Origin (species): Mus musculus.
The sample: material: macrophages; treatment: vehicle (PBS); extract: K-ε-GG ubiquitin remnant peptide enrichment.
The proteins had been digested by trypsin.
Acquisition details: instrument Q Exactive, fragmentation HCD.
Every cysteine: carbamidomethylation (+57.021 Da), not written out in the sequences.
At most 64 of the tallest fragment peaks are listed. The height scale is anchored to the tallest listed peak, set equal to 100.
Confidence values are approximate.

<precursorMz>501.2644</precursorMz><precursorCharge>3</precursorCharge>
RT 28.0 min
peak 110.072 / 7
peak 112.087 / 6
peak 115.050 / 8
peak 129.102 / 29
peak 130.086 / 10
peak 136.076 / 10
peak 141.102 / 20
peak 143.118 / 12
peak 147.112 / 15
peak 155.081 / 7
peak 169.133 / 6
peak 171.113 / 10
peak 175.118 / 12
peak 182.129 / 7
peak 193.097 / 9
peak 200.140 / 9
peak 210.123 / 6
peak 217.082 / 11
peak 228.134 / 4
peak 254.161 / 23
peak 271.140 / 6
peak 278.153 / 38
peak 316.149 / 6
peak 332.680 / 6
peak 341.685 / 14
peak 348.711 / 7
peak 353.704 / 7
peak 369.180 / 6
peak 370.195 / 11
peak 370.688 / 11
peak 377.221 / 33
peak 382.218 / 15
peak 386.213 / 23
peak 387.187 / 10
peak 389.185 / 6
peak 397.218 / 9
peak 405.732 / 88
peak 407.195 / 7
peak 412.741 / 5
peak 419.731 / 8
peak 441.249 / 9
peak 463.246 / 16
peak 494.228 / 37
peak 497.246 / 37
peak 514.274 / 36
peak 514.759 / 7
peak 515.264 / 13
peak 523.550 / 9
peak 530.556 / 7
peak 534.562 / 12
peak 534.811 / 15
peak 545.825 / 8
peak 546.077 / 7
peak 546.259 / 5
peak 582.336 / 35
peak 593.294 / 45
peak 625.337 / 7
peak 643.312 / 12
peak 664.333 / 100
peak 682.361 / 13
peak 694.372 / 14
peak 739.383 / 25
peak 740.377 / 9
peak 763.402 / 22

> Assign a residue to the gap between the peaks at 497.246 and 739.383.
Difference 242.137, in line with lysine (K) with a diglycine remnant of ubiquitin (residue mass 242.138).

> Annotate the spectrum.
147.112 -> y1, 278.153 -> y2, 407.195 -> y3, 494.228 -> y4, 593.294 -> y5, 664.333 -> y6, 763.402 -> y7, 254.161 -> b2, 382.218 -> b3, 497.246 -> b4, 739.383 -> b5, 370.195 -> b5++, 419.731 -> b6++, 129.102 -> y1-H2O, 130.086 -> y1-NH3, 389.185 -> y3-H2O, 316.149 -> internal VSE, 387.187 -> internal AVSE, 112.087 -> immonium R-NH3

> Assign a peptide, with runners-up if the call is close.
RPQDK(gg)VAVSEMK 99%

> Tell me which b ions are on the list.
b2, b3, b4, b5 and b6.